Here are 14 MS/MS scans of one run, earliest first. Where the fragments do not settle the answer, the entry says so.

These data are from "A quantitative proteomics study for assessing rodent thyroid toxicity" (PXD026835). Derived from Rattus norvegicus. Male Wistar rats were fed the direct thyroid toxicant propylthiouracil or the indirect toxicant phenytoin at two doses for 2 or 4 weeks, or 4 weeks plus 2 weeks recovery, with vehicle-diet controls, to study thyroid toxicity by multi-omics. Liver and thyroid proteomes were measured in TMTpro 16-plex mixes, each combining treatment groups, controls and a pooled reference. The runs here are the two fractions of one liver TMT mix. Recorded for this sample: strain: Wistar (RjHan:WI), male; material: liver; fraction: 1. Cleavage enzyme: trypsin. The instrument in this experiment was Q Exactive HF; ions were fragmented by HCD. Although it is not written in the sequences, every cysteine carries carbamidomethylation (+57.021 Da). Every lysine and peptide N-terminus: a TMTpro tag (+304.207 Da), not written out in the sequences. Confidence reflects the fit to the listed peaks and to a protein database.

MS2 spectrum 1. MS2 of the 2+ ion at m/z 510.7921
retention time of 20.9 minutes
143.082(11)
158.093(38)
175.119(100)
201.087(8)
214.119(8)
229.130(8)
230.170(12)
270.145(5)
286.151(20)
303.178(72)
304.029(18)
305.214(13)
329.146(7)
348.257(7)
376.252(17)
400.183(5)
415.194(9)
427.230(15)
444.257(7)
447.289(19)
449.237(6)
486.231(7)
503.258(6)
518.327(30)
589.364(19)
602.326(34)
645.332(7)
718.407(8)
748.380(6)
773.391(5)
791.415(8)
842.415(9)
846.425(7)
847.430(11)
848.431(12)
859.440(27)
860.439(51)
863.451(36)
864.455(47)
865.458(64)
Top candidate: AAAAEGAR
Probability correct: 0.99
PTMs: only the fixed ones; Bonds covered: 6 of 7
Peak assignments:
- int AA, 143.082
- y1-17, 158.093
- y1, 175.119
- int AE, 201.087
- int AAA, 214.119
- y2-17, 229.130
- y3-17, 286.151
- y3, 303.178
- intact tag, 305.214
- int AAEG, 329.146
- a1, 348.257
- b1, 376.252
- y4-17, 415.194
- b2, 447.289
- y5-17, 486.231
- y5, 503.258
- b3, 518.327
- b4, 589.364
- y7, 645.332
- b5, 718.407

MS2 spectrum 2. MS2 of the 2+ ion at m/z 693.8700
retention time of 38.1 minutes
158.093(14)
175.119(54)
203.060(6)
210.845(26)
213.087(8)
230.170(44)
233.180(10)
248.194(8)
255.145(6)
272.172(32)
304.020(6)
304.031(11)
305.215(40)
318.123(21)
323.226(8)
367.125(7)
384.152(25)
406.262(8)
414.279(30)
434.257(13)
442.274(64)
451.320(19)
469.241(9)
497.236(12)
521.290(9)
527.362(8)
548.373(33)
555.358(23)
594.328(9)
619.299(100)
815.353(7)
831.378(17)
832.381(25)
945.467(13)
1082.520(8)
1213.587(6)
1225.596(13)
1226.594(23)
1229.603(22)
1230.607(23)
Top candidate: HLPDGNICR via the M+1 peak
Probability correct: 0.98
PTMs: only the fixed ones; Bonds covered: 4 of 8
Peak assignments:
- y1-17, 158.093
- y1, 175.119
- int PD, 213.087
- intact tag, 305.215
- y2-17, 318.123
- int PDGN, 384.152
- a1, 414.279
- b1, 442.274
- int PDGNI, 497.236
- a2, 527.362
- b2, 555.358
- y5, 619.299
- y7, 831.378
- y7 isotope, 832.381

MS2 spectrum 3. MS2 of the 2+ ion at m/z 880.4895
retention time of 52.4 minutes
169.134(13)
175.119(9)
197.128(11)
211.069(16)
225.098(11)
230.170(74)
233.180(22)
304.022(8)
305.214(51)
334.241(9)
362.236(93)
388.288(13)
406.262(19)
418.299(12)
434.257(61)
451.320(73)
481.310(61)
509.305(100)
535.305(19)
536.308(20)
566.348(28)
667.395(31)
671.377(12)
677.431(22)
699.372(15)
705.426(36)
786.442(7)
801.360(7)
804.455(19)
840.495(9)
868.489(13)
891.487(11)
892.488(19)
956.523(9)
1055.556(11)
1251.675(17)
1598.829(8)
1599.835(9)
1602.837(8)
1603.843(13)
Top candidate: GFPVYSHTDK via the M+1 peak
Probability correct: 0.99
PTMs: only the fixed ones; Bonds covered: 8 of 9
Peak assignments:
- int PV-28, 169.134
- int PV, 197.128
- int SH, 225.098
- intact tag, 305.214
- a1, 334.241
- b1, 362.236
- y1, 451.320
- a2, 481.310
- b2, 509.305
- y2, 566.348
- y3, 667.395
- a4, 677.431
- y9^2, 699.372
- b4, 705.426
- y4-18, 786.442
- y4, 804.455
- a5, 840.495
- b5, 868.489
- y5, 891.487
- y5 isotope, 892.488

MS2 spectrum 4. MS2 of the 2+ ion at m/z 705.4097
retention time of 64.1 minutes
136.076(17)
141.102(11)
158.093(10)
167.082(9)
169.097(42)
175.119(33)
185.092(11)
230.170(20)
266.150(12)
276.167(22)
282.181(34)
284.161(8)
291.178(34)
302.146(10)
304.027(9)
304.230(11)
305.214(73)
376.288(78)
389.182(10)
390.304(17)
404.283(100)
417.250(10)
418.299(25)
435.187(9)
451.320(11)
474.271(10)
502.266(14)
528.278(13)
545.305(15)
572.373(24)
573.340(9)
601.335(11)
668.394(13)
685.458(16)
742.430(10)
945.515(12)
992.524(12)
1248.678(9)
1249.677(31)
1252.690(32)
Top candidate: LYSPVPSVSR via the M+1 peak
Probability correct: 0.75
Peak assignments:
- immonium Y, 136.076
- y1-17, 158.093
- y1, 175.119
- intact tag, 305.214
- a1, 390.304
- b1, 418.299
- y5-17, 528.278
- y5, 545.305
- b3, 668.394

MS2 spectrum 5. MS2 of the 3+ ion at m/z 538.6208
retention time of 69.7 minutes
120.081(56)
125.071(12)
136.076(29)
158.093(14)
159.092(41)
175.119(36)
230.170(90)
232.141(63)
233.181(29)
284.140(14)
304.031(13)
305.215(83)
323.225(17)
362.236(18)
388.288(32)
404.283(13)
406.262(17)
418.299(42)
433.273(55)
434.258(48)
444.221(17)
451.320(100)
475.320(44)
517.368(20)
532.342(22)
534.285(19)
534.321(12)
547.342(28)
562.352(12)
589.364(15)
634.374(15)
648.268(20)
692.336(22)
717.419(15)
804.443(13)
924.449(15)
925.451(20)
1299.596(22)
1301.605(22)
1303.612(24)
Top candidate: ELSTSVTFPDGR via the M+1 peak
Probability correct: 0.99
PTMs: only the fixed ones; Bonds covered: 7 of 11
Peak assignments:
- immonium F, 120.081
- y1-17, 158.093
- y1, 175.119
- y2, 232.141
- intact tag, 305.215
- a1, 406.262
- b1, 434.258
- y4, 444.221
- b2, 547.342
- b3, 634.374
- y6, 692.336
- b5-18, 804.443

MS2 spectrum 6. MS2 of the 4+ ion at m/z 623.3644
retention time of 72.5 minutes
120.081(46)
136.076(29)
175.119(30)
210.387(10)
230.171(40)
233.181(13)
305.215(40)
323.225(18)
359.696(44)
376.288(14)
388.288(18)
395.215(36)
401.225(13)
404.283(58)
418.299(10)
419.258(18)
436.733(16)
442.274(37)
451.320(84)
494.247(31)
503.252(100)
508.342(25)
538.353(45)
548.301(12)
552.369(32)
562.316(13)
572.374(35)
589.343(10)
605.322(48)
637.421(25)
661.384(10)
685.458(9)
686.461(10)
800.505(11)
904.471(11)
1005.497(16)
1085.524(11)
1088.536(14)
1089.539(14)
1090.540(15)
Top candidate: unassigned

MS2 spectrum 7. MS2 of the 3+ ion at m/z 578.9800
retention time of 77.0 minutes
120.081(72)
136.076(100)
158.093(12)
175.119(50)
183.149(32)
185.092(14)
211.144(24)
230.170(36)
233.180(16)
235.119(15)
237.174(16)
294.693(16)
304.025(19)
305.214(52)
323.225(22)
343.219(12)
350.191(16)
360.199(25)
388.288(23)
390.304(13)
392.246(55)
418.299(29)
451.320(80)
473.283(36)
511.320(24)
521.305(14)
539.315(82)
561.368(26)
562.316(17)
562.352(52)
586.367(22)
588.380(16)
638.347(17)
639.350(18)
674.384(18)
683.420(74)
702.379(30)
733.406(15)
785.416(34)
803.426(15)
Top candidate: SFYTM[+15.9949]TPLLGQR via the M+1 peak
Probability correct: 0.99
PTMs: oxidation on M5; Bonds covered: 9 of 11
Peak assignments:
- immonium F, 120.081
- immonium Y, 136.076
- y1-17, 158.093
- y1, 175.119
- int PL-28, 183.149
- int PL, 211.144
- intact tag, 305.214
- y3, 360.199
- b1, 392.246
- y4, 473.283
- a2, 511.320
- b2-18, 521.305
- b2, 539.315
- y5, 586.367
- a3, 674.384
- y6, 683.420
- b3, 702.379
- b4-18, 785.416
- b4, 803.426

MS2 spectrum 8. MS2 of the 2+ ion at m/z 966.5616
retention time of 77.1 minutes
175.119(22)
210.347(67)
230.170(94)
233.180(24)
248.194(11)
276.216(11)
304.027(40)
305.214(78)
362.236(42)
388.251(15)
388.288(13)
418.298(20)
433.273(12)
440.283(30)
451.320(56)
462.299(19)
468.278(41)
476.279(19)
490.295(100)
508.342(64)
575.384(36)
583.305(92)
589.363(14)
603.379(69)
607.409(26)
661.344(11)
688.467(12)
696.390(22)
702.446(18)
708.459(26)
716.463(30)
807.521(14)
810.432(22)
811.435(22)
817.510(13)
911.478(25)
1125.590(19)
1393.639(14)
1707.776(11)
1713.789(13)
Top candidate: YDINTVNVTVGK via the M+1 peak
Probability correct: 0.98
PTMs: only the fixed ones; Bonds covered: 10 of 11
Peak assignments:
- intact tag, 305.214
- a1, 440.283
- y1, 451.320
- b1, 468.278
- y2, 508.342
- b2, 583.305
- y3, 607.409
- b3, 696.390
- y4, 708.459
- y5, 807.521
- b4, 810.432
- b4 isotope, 811.435
- b5, 911.478

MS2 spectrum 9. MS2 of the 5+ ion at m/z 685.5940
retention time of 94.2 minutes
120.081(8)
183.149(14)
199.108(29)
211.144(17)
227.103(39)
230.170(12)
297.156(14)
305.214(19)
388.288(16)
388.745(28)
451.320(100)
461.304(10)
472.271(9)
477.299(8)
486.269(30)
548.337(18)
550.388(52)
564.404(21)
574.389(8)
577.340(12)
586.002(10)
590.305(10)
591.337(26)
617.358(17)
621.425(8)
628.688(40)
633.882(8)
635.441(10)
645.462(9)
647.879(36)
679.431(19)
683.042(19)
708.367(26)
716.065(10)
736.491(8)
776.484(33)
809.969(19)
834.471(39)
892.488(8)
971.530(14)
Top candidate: MIGLDHPLIPVQHQYVVTSTIPEVK via the M+1 peak
Probability correct: 0.99
PTMs: only the fixed ones; Bonds covered: 13 of 24
Peak assignments:
- int PL-28, 183.149
- int PE-28, 199.108
- int PL, 211.144
- int PE, 227.103
- intact tag, 305.214
- y4^2, 388.745
- y1, 451.320
- b6^2, 486.269
- y2, 550.388
- b13^3, 586.002
- int PVQHQ, 590.305
- b8^2, 591.337
- b14^3, 628.688
- b9^2, 647.879
- y3, 679.431
- b15^3, 683.042
- b16^3, 716.065
- y4, 776.484
- b12^2, 809.969
- b5, 834.471
- b6, 971.530

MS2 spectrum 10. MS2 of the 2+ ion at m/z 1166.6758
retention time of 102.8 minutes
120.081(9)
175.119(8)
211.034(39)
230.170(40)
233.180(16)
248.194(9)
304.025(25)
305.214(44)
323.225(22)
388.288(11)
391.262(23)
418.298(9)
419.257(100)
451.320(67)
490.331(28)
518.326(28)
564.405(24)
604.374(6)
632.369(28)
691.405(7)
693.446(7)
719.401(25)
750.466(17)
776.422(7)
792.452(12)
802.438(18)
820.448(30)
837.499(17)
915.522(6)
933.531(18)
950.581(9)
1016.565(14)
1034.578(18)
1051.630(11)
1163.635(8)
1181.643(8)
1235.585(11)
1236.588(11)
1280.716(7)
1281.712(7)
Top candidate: NVNSTLTFVTLSGELK via the M+1 peak
Probability correct: 0.99
PTMs: only the fixed ones; Bonds covered: 15 of 15
Peak assignments:
- immonium F, 120.081
- intact tag, 305.214
- a1, 391.262
- b1, 419.257
- y1, 451.320
- a2, 490.331
- b2, 518.326
- y2, 564.405
- a3, 604.374
- b3, 632.369
- y10-17^2, 691.405
- y3, 693.446
- b4, 719.401
- y4, 750.466
- a5, 792.452
- b5-18, 802.438
- b5, 820.448
- y5, 837.499
- b6-18, 915.522
- b6, 933.531
- y6, 950.581
- b7-18, 1016.565
- b7, 1034.578
- y7, 1051.630
- b8-18, 1163.635
- b8, 1181.643
- b9, 1280.716
- b9 isotope, 1281.712

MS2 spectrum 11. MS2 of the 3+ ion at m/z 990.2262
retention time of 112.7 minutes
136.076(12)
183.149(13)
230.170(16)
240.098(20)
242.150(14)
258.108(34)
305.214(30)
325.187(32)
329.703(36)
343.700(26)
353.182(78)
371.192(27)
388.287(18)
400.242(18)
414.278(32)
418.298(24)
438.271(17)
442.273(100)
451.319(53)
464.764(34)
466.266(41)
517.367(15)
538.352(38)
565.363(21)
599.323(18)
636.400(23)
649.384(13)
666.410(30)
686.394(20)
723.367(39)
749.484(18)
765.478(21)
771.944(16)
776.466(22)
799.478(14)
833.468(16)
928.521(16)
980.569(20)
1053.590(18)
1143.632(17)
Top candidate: HPFIEWTLPPPLNSGLDLANK via the M+1 peak
Probability correct: 0.90
PTMs: only the fixed ones; Bonds covered: 9 of 20
Peak assignments:
- intact tag, 305.214
- int PLN, 325.187
- b3^2, 343.700
- b4^2, 400.242
- a1, 414.278
- b1, 442.273
- y1, 451.319
- b5^2, 464.764
- y2, 565.363
- b7-18^2, 599.323
- y3, 636.400
- b3, 686.394
- y4, 749.484
- y12^2, 771.944
- b4, 799.478
- b5, 928.521

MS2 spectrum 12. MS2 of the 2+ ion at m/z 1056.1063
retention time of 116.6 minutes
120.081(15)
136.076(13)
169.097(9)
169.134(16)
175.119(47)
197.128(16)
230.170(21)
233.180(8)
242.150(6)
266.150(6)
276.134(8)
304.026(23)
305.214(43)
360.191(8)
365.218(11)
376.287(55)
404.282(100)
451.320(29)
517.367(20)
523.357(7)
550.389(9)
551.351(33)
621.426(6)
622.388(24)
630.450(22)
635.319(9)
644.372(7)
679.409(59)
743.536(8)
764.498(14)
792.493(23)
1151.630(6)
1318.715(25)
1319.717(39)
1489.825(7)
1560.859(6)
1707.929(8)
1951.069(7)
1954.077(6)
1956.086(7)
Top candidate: VFAGIPAPVYFGALIDR via the M+1 peak
Probability correct: 0.90
PTMs: only the fixed ones; Bonds covered: 7 of 16
Peak assignments:
- immonium F, 120.081
- immonium Y, 136.076
- int PA, 169.097
- int PV-28, 169.134
- y1, 175.119
- int PV, 197.128
- int AGI, 242.150
- int PAP, 266.150
- int FAG, 276.134
- intact tag, 305.214
- int PVY, 360.191
- int PAPV, 365.218
- a1, 376.287
- b1, 404.282
- a2, 523.357
- b2, 551.351
- b3, 622.388
- int PVYFGA, 635.319
- y6, 644.372
- b4, 679.409
- a5, 764.498
- b5, 792.493
- y12, 1318.715
- y12 isotope, 1319.717

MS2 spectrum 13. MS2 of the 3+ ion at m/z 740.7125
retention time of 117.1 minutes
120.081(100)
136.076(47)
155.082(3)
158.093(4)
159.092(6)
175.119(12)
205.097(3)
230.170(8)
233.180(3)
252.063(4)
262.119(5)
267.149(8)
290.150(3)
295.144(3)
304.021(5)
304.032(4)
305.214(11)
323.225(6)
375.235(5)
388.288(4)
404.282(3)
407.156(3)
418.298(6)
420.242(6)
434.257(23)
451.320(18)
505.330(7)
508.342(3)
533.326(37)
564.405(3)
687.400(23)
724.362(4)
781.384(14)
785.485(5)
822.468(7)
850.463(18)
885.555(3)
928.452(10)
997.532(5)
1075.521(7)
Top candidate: EVPGYFFFFGGYELSR via the M+1 peak
Probability correct: 0.99
PTMs: only the fixed ones; Bonds covered: 11 of 15
Peak assignments:
- immonium F, 120.081
- immonium Y, 136.076
- int PG, 155.082
- y1-17, 158.093
- y1, 175.119
- int FG, 205.097
- int FGG, 262.119
- int FF-28, 267.149
- int FF, 295.144
- intact tag, 305.214
- y3, 375.235
- int GGYE, 407.156
- b1, 434.257
- a2, 505.330
- b2, 533.326
- b4, 687.400
- y6, 724.362
- y7, 781.384
- a5, 822.468
- b5, 850.463
- y8, 928.452
- b6, 997.532
- y9, 1075.521

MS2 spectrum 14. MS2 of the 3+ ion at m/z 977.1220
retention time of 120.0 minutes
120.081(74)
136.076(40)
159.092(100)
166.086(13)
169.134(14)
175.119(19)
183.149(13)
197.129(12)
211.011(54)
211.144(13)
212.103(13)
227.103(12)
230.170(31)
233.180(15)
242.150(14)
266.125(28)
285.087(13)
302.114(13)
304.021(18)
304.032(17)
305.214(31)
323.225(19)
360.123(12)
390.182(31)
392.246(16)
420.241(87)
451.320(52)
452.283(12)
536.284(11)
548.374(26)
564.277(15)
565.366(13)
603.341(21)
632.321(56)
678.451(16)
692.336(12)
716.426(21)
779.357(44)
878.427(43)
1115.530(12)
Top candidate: DPDM[+15.9949]VWDFWSLCPESLHQVTF
Probability correct: 0.80
Peak assignments:
- immonium F, 120.081
- immonium W, 159.092
- y1, 166.086
- int PE, 227.103
- int HQ, 266.125
- int WD, 302.114
- intact tag, 305.214
- int PDM[+15.9949], 360.123
- a1, 392.246
- b1, 420.241
- int PESLH, 564.277
- b3, 632.321
- int PESLHQ, 692.336
- b4, 779.357
- b5, 878.427
- b7-64, 1115.530